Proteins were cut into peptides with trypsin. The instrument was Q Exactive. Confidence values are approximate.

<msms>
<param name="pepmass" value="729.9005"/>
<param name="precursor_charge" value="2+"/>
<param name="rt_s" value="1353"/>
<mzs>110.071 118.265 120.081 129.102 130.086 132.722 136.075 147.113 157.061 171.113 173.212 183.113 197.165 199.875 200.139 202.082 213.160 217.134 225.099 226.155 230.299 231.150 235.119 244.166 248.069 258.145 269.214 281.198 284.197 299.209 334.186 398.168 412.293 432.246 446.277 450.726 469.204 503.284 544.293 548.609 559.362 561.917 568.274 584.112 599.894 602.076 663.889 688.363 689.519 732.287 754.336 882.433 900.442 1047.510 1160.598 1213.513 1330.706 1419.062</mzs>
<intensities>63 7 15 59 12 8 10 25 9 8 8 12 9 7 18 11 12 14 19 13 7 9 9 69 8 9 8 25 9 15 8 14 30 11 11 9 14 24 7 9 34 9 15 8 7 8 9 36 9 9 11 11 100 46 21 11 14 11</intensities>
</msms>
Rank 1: KAVLFPDGQAVGEK
ID confidence: high
Formula: C66H107N17O20 | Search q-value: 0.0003 | Precursor neutral mass: 1457.786 Da | Order not shown by the fragments: P6-D7, G8-Q9, V11-E13
Labelled peaks: 120.081 immonium F | 129.102 y1-H2O | 130.086 y1-NH3 | 147.113 y1 | 171.113 AV internal | 183.113 b2-NH3 | 200.139 b2 | 213.160 VL internal | 258.145 y2-H2O | 281.198 b3-H2O | 284.197 AVL internal | 299.209 b3 | 398.168 PDGQ internal | 412.293 b4 | 432.246 y4 | 450.726 y9^2+ | 469.204 PDGQA internal | 503.284 y5 | 559.362 b5 | 568.274 PDGQAV internal | 688.363 y7 | 882.433 y9-H2O | 900.442 y9 | 1047.510 y10 | 1160.598 y11 | 1330.706 y13